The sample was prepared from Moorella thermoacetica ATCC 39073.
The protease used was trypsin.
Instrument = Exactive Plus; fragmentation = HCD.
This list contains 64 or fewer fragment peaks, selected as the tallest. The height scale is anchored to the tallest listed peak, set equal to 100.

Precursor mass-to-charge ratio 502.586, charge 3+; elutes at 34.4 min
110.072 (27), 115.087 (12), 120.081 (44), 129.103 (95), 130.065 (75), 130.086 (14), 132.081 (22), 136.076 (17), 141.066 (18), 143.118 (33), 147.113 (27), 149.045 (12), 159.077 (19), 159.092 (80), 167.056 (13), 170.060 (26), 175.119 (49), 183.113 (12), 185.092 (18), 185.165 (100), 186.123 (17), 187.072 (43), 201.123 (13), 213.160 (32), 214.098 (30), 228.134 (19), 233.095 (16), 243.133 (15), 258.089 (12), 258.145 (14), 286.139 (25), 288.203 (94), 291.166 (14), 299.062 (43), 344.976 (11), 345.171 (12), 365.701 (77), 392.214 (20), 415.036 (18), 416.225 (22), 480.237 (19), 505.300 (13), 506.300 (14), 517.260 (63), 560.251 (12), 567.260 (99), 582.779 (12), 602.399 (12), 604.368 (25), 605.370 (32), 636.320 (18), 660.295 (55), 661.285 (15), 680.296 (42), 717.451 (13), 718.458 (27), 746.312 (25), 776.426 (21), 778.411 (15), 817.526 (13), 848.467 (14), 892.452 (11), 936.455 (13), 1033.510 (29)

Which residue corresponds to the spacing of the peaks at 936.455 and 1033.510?
The spacing comes out at 97.055. That corresponds to proline (P), residue mass 97.053.

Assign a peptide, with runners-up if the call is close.
1) VIEMPC(cam)SGKTDIR (99%)

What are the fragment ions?
185.165 -> a(2), 288.203 -> y(2), 517.260 -> y(9)²⁺, 175.119 -> y(1), 213.160 -> b(2), 1033.510 -> y(9), 776.426 -> y(7), 936.455 -> y(8), 582.779 -> y(10)²⁺
Probable co-eluting peptide: GEVIVITSGK, charge 2, m/z 501.80; its peaks: 147.113 -> y(1), 187.072 -> b(2), 286.139 -> b(3), 291.166 -> y(3), 392.214 -> y(4), 505.300 -> y(5), 604.368 -> y(6), 717.451 -> y(7)